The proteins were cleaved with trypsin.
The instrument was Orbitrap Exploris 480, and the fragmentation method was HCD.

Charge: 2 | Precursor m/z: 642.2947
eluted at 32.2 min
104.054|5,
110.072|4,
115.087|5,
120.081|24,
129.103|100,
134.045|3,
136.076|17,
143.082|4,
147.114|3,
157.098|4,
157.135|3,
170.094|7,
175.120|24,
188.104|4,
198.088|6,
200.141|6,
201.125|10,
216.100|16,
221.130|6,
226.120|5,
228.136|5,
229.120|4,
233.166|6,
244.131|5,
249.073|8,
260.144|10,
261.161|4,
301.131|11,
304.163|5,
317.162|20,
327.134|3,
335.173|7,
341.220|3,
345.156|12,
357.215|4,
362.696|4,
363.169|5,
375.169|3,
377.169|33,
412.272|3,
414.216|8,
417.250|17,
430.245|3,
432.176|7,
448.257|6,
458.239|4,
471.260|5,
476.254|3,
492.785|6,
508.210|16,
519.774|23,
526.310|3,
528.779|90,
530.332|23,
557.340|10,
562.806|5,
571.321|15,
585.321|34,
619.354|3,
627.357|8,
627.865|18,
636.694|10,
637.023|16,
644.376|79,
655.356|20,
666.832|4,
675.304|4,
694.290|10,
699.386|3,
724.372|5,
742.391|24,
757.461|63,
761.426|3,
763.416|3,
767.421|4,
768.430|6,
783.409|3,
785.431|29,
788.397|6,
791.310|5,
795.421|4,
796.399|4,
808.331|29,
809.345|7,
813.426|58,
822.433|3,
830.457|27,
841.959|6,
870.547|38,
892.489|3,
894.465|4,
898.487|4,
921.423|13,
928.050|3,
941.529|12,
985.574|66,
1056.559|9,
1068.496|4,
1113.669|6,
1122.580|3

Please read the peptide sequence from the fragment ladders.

A precursor at m/z 642.2947 with charge 2+ means a neutral mass of 1282.575 Da.

y ions in order from the C-terminus, measured from water plus a proton (19.018):
y1 134.045: +115.027 = D
y2 249.073: +115.028 = D
y3 377.169: +128.096 = K
y4 508.210: +131.041 = M
y5 694.290: +186.080 = W
y6 808.331: +114.041 = N
y7 921.423: +113.092 = L/I
y8 1068.496: +147.073 = F
Whole peptide (MH+) minus the last y ion: 215.09 = a gap that fits N + T, or Q + S (order open)

b series, N-terminal residue first, counted from a proton (1.007):
b(n) 216.100: +215.093 = a gap that fits N + T, or Q + S (order open)
b(n) 363.169: +147.069 = F
b(n) 476.254: +113.085 = L/I

These steps get as far as <215.093>FLNWMKDD, leaving the gaps open. Each L may be isoleucine.

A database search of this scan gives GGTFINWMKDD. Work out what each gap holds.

Gap 215.093 -> GGT (215.091)
Calculated mass 1282.565 Da; observed 1282.575 Da.

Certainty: very strong, 99%
Explained peaks: immonium M (104.054) | immonium F (120.081) | y1 (134.045) | a3 (188.104) | b3-18 (198.088) | b3 (216.100) | y2 (249.073) | a4 (335.173) | b4-18 (345.156) | b4 (363.169) | y3 (377.169) | a5 (448.257) | b5-18 (458.239) | b5 (476.254) | y4 (508.210) | y5 (694.290) | y6-17 (791.310) | y6 (808.331) | y7 (921.423) | y8 (1068.496)